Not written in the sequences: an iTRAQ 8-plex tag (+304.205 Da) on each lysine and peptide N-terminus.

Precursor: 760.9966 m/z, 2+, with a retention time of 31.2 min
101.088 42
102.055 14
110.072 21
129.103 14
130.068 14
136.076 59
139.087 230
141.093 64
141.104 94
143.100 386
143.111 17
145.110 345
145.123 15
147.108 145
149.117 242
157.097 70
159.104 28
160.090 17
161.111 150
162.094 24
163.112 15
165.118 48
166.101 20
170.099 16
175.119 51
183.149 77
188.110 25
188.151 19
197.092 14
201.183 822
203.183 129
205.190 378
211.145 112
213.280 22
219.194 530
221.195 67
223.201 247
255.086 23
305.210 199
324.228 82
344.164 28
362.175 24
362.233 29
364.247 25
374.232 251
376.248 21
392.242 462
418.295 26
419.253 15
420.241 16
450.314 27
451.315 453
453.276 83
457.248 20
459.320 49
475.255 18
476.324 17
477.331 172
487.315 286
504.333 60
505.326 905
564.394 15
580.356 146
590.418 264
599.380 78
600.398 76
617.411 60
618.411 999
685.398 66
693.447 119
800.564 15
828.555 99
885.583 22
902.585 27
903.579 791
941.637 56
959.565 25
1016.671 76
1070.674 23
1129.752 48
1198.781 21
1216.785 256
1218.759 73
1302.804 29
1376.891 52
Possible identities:
* SLIPLLEK | confident
Precursor error: -0.8 ppm
Backbone bonds with an ion: 6 of 7
Observed mass: 1519.979 Da
Stretches of unproven order: P4-L5
Fragment assignments: y1 (451.315) | y2 (580.356) | y3 (693.447) | y5 (903.579) | y6 (1016.671) | y7 (1129.752) | b1 (392.242) | b2 (505.326) | b3 (618.411) | b5 (828.555) | b6 (941.637) | b7 (1070.674) | y5-18 (885.583) | b2-18 (487.315) | b3-18 (600.398) | a1 (364.247) | a2 (477.331) | a3 (590.418) | int(IP-28) (183.149) | int(IP) (211.145) | int(LIP) (324.228) | immonium E (102.055) | intact tag (305.210)

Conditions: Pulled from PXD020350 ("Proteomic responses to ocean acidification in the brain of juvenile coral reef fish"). The sample comes from Acanthochromis polyacanthus. Conditions of this sample: material: whole brain; time: juvenile, 5 weeks old; extract: protein, tryptic peptides, SCX fractionated; mixed channels: control and elevated CO2 (short-term, long-term, inter-generational) for sensitive and tolerant parental phenotypes. For digestion, trypsin was used. The measurements were made on Q Exactive HF.